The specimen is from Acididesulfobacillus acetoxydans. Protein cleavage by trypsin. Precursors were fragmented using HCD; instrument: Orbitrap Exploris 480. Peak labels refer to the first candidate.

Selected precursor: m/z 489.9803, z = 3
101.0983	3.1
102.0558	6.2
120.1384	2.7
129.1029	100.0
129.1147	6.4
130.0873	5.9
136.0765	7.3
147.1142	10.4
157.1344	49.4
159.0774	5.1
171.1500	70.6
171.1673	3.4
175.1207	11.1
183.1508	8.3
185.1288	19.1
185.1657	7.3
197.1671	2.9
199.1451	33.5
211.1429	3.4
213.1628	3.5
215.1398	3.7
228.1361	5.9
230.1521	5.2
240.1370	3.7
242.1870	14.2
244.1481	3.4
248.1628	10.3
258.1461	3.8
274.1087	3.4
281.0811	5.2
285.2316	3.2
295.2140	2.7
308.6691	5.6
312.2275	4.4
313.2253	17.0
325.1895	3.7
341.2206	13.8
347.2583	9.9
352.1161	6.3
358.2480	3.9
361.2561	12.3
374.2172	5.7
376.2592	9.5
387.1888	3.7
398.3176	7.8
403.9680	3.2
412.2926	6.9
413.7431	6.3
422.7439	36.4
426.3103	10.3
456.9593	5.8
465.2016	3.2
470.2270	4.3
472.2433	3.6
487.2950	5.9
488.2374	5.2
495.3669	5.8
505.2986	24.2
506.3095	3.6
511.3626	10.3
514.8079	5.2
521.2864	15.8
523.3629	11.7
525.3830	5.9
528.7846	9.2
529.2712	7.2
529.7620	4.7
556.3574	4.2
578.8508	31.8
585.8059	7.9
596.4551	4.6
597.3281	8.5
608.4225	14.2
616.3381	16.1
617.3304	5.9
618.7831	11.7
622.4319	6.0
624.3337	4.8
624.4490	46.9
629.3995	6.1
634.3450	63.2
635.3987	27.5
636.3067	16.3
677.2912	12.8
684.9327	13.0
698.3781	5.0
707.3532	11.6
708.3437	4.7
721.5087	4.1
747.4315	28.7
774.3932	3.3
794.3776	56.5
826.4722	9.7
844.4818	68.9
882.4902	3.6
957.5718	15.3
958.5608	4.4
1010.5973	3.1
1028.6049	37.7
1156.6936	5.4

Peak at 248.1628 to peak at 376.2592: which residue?
The spacing of 128.0964 matches lysine (K), whose residue mass is 128.0950.

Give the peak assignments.
147.11 y1, 248.16 y2, 376.26 y3, 505.30 y4, 634.35 y5, 747.43 y6, 374.22 y6²⁺, 844.48 y7, 422.74 y7²⁺, 957.57 y8, 1028.60 y9, 514.81 y9²⁺, 1156.69 y10, 578.85 y10²⁺, 635.40 y11²⁺, 684.93 y12²⁺, 456.96 y12³⁺, 199.15 b2, 312.23 b3, 511.36 b5, 624.45 b6, 721.51 b7, 361.26 b7²⁺, 129.10 y1-H2O, 130.09 y1-NH3, 230.15 y2-H2O, 358.25 y3-H2O, 487.30 y4-H2O, 244.15 y4-H2O²⁺, 616.34 y5-H2O, 308.67 y5-H2O²⁺, 826.47 y7-H2O, 413.74 y7-H2O²⁺, 1010.60 y9-H2O, 171.15 a2, 596.46 a6, 157.13 internal-AL-CO, 185.13 internal-AL, 185.17 internal-VI-CO, 213.16 internal-VI, 240.14 internal-EK-H2O, 242.19 internal-IK, 258.15 internal-EK, 313.23 internal-IKA, 387.19 internal-EEK, 412.29 internal-VIKA, 426.31 internal-IKAL, 488.24 internal-EEKT, 597.33 internal-PLEEK, 698.38 internal-PLEEKT, 102.06 immonium E

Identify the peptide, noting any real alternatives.
VVIKALPLEEKTK
ID confidence: confident